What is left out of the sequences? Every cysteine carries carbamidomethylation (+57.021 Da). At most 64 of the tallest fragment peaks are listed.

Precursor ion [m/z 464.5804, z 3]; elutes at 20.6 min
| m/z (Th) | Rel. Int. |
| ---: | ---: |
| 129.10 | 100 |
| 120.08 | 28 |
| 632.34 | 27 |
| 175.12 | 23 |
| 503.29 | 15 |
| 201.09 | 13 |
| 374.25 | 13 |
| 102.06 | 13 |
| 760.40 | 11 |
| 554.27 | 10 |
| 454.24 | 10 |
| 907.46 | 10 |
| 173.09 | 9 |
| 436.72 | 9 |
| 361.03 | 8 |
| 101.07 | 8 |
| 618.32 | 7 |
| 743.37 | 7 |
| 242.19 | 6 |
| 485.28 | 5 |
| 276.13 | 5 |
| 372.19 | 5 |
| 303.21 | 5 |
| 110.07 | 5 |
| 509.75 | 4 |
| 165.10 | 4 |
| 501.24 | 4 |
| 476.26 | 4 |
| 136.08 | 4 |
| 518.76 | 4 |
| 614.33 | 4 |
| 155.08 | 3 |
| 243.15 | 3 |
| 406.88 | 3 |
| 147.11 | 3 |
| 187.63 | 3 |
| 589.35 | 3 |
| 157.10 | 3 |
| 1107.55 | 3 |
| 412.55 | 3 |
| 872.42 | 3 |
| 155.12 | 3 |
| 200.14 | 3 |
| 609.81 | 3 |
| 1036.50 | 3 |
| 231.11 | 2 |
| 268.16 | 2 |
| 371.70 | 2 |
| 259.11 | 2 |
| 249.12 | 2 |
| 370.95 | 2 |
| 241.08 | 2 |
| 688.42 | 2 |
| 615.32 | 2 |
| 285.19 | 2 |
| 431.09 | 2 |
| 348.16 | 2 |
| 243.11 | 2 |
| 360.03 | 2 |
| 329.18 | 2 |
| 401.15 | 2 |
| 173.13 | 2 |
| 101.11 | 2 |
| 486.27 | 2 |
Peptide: [Carbamyl]-LKAEFQEEAKR
Confidence: 99%
Other possibilities: none
Elemental formula: C60H98N18O20
Theoretical neutral mass: 1390.7205 Da
Precursor mass error: -0.8 ppm
From protein: Desmoplakin (DSP, P15924)
Location: 1330-1340
Organism: Homo sapiens
Neutral mass: 1390.719 Da
Explained peaks: a1 129.10, imm(F) 120.08, b5 632.34, y1 175.12, y4 503.29, int(AE) 201.09, y3 374.25, imm(E) 102.06, b6 760.40, y9^2 554.27, y7^2 454.24, y7 907.46, int(AE-CO) 173.09, imm(Q) 101.07, y10^2 618.32, b6-NH3 743.37, b4 485.28, int(FQ) 276.13, b6-NH3^2 372.19, y2 303.21, b8^2 509.75, y8^2 518.76, b5-H2O 614.33, y4-H2O^2 243.15, y3^2 187.63, b1 157.10, y9 1107.55, y10^3 412.55, b7-NH3 872.42, int(KA) 200.14, y10-NH3^2 609.81, y8 1036.50, b2-NH3 268.16, b6-H2O^2 371.70, b5-NH3 615.32, b2 285.19, int(AEF) 348.16, int(KAE) 329.18, imm(K) 101.11, y4-NH3 486.27

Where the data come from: The sample derives from Homo sapiens. Sample details: material: lung tissue; clinical group: lung squamous cell carcinoma tumor; method: label-free LC-MS/MS, Q Exactive, basic reversed-phase fractionation; fraction: bRPLC fraction 02. Proteolysis was carried out with trypsin. Precursor fragmentation: HCD.